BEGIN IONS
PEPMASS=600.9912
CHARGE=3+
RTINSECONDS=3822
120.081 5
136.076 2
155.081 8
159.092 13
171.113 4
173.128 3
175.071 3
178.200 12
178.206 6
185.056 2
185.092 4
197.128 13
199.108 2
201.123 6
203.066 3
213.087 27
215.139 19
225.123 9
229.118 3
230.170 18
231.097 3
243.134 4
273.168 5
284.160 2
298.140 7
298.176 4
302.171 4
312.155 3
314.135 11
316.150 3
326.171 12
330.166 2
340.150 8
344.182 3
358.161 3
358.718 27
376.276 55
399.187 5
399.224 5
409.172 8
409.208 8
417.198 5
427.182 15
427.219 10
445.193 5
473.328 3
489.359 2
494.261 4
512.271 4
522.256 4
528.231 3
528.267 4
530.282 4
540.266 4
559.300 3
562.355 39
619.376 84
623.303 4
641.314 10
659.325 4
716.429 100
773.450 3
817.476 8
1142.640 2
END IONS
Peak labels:
m/z 376.276: y1
m/z 562.355: y2
m/z 619.376: y3
m/z 716.429: y4
m/z 358.718: y4^2+
m/z 817.476: y5
m/z 1142.640: y8
m/z 243.134: b2
m/z 358.161: b3
m/z 445.193: b4
m/z 659.325: b6
m/z 273.168: y2-NH3^2+
m/z 225.123: b2-H2O
m/z 340.150: b3-H2O
m/z 427.182: b4-H2O
m/z 540.266: b5-H2O
m/z 641.314: b6-H2O
m/z 215.139: a2
m/z 330.166: a3
m/z 417.198: a4
m/z 155.081: internal PG
m/z 171.113: internal TP-CO
m/z 173.128: internal SI-CO
m/z 175.071: internal DS-CO
m/z 185.056: internal DS-H2O
m/z 185.092: internal PD-CO
m/z 199.108: internal TP
m/z 201.123: internal SI
m/z 203.066: internal DS
m/z 213.087: internal PD
m/z 229.118: internal LD
m/z 284.160: internal SIT-H2O
m/z 298.140: internal LDS-H2O
m/z 302.171: internal SIT
m/z 314.135: internal TPD
m/z 316.150: internal LDS
m/z 326.171: internal PDI
m/z 399.224: internal SITP
m/z 427.219: internal ITPD
m/z 159.092: W immonium
m/z 230.170: cleaved tag
Top candidate: ELDSITPDITPGWK(tmt) (high)
Mods: a TMT 6/10/11-plex tag on K14
Chemical formula: C79[13C]4H130N17[15N]O26
Calculated mass: 1799.9508 Da
Precursor error: +0.5 ppm
Cleavages seen: 9 of 13
Protein: MICOS complex subunit Mic60 (Immt, Q8CAQ8)
Protein positions: 371-384
Protein's organism: Mus musculus

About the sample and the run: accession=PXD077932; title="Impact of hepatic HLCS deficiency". Origin (species): Mus musculus. Recorded for this sample: run type: fraction series; material: liver; genotype: Hlcs floxed; time: 24 h fasted; tmt mix: eGFP-injected control and iCre-injected Hlcs liver knockout; fraction: 15. Protease for the digest: trypsin. The mass spectrometer used was Orbitrap Fusion Lumos, with HCD as the fragmentation method.